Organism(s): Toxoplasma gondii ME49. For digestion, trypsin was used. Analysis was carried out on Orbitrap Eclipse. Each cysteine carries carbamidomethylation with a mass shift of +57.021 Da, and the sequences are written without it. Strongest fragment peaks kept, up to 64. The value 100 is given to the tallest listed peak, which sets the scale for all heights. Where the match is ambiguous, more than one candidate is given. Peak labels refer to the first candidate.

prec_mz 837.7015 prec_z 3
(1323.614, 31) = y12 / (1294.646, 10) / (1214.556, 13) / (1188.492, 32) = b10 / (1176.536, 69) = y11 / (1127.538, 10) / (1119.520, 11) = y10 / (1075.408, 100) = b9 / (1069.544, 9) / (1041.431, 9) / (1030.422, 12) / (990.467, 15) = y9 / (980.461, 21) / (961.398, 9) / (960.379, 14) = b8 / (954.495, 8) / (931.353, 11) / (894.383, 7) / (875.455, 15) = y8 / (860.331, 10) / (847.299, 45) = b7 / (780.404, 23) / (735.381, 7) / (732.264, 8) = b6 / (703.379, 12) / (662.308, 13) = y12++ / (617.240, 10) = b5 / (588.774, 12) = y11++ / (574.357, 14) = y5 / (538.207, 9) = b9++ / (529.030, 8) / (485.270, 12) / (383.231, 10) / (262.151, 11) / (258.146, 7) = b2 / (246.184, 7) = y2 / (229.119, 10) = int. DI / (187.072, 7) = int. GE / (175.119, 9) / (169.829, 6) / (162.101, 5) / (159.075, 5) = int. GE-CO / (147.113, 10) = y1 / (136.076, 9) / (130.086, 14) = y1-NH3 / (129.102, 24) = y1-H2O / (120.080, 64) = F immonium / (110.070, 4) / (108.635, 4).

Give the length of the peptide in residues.
22 amino acid residues.

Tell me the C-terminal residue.
Lysine [K].

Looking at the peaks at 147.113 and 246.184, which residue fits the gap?
Taking the difference yields 99.071, in agreement with valine (V), residue mass 99.068.

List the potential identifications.
1. KEEDDDDIDLFGEDDADKEAVK - 99%

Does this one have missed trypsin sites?
Missed cleavages: 2; C-terminal to K1 and K18.

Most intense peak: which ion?
Ion b9 is the peak at m/z 1075.408: the first 9 residues (KEEDDDDID), charge 1+.

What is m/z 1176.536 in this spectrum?
It is y11 at m/z 1176.536: the last 11 residues (GEDDADKEAVK), charge 1+.

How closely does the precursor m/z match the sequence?
By calculation the m/z is 837.7013, which means an error of +0.3 ppm.